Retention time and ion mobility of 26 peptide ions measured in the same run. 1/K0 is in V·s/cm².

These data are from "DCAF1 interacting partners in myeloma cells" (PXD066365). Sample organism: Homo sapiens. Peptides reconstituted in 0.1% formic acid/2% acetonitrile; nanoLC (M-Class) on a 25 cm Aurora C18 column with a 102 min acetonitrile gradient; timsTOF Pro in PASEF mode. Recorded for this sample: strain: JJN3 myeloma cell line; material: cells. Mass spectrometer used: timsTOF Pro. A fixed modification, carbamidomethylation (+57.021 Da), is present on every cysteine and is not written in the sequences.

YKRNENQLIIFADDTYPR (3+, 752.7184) RT 75.2 min; 1/K0 = 0.914
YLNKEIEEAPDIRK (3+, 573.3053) RT 49.6 min; 1/K0 = 0.841
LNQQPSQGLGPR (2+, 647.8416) RT 38.0 min; 1/K0 = 0.899
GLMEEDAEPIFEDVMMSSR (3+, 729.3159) RT 106.6 min; 1/K0 = 0.877
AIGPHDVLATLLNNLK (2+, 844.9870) RT 108.0 min; 1/K0 = 1.072
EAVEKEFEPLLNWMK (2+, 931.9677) RT 101.4 min; 1/K0 = 1.123
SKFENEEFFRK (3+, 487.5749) RT 45.2 min; 1/K0 = 0.755
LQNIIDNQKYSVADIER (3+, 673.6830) RT 74.1 min; 1/K0 = 0.865
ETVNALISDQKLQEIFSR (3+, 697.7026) RT 95.8 min; 1/K0 = 0.883
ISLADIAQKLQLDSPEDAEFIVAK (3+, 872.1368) RT 109.3 min; 1/K0 = 1.127
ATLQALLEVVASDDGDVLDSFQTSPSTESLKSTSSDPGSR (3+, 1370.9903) RT 114.1 min; 1/K0 = 1.220
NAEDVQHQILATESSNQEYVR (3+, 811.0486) RT 71.5 min; 1/K0 = 0.942
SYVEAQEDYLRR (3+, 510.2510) RT 53.1 min; 1/K0 = 0.783
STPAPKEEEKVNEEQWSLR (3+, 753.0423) RT 53.3 min; 1/K0 = 0.973
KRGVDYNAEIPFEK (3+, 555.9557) RT 55.0 min; 1/K0 = 0.817
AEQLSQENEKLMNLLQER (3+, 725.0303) RT 86.5 min; 1/K0 = 0.944
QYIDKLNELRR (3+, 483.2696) RT 51.6 min; 1/K0 = 0.750
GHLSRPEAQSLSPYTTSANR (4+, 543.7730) RT 46.4 min; 1/K0 = 0.854
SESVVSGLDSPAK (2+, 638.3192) RT 50.8 min; 1/K0 = 0.902
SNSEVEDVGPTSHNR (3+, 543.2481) RT 32.4 min; 1/K0 = 0.773
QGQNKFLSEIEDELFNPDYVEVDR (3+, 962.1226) RT 109.9 min; 1/K0 = 1.001
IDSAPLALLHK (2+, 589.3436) RT 67.6 min; 1/K0 = 0.898
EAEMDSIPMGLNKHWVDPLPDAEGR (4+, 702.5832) RT 93.0 min; 1/K0 = 0.911
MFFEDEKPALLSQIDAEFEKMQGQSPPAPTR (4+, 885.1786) RT 106.6 min; 1/K0 = 1.043
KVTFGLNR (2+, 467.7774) RT 39.5 min; 1/K0 = 0.819
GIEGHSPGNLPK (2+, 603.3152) RT 37.2 min; 1/K0 = 0.907